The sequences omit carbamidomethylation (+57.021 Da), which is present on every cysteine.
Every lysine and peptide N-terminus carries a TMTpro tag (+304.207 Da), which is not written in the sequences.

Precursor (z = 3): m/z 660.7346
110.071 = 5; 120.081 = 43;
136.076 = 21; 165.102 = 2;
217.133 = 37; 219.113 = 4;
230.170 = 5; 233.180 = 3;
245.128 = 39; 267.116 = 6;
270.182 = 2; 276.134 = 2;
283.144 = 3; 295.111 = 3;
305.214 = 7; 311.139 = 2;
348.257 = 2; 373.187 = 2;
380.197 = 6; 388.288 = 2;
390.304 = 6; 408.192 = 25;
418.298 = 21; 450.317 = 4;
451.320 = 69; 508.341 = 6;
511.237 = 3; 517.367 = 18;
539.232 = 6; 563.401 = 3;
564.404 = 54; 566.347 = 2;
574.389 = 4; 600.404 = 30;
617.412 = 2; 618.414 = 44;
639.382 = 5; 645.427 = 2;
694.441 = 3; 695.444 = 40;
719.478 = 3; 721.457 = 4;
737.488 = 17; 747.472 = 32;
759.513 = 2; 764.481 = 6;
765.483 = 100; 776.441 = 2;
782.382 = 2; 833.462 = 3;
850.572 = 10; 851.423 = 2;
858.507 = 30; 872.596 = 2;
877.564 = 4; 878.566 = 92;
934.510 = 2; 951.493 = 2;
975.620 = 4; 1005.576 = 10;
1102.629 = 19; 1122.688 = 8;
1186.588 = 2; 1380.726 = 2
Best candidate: IVTFIPFYMIK
ID confidence: secure, 99%
Modified residues: only the fixed ones | Chemical formula: C86[13C]14H156N14[15N]4O20S | Precursor mass error: +0.2 ppm | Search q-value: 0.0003
Peak labels:
110.071 = 5 = n/a; 120.081 = 43 = imm(F);
136.076 = 21 = imm(Y); 165.102 = 2 = n/a;
217.133 = 37 = internal PF-CO; 219.113 = 4 = n/a;
230.170 = 5 = n/a; 233.180 = 3 = n/a;
245.128 = 39 = internal PF; 267.116 = 6 = internal YM-CO;
270.182 = 2 = n/a; 276.134 = 2 = n/a;
283.144 = 3 = internal FY-CO; 295.111 = 3 = internal YM;
305.214 = 7 = cleaved tag; 311.139 = 2 = internal FY;
348.257 = 2 = n/a; 373.187 = 2 = n/a;
380.197 = 6 = n/a; 388.288 = 2 = n/a;
390.304 = 6 = a1; 408.192 = 25 = internal PFY;
418.298 = 21 = b1; 450.317 = 4 = n/a;
451.320 = 69 = y1; 508.341 = 6 = n/a;
511.237 = 3 = n/a; 517.367 = 18 = b2;
539.232 = 6 = internal PFYM; 563.401 = 3 = n/a;
564.404 = 54 = y2; 566.347 = 2 = n/a;
574.389 = 4 = n/a; 600.404 = 30 = b3-H2O;
617.412 = 2 = n/a; 618.414 = 44 = b3;
639.382 = 5 = n/a; 645.427 = 2 = n/a;
694.441 = 3 = n/a; 695.444 = 40 = y3;
719.478 = 3 = n/a; 721.457 = 4 = n/a;
737.488 = 17 = a4; 747.472 = 32 = b4-H2O;
759.513 = 2 = n/a; 764.481 = 6 = n/a;
765.483 = 100 = b4; 776.441 = 2 = n/a;
782.382 = 2 = n/a; 833.462 = 3 = n/a;
850.572 = 10 = a5; 851.423 = 2 = n/a;
858.507 = 30 = y4; 872.596 = 2 = n/a;
877.564 = 4 = n/a; 878.566 = 92 = b5;
934.510 = 2 = n/a; 951.493 = 2 = n/a;
975.620 = 4 = b6; 1005.576 = 10 = y5;
1102.629 = 19 = y6; 1122.688 = 8 = b7;
1186.588 = 2 = n/a; 1380.726 = 2 = n/a

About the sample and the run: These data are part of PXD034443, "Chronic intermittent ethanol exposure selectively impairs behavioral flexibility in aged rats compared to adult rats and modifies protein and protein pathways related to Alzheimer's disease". Sample organism: Rattus norvegicus. The sample: material: hippocampus; time: aged (70 weeks old at start); tmt mix: ethanol gavage and water gavage rats; fraction: 13. Protease: trypsin. The instrument used was Q Exactive HF.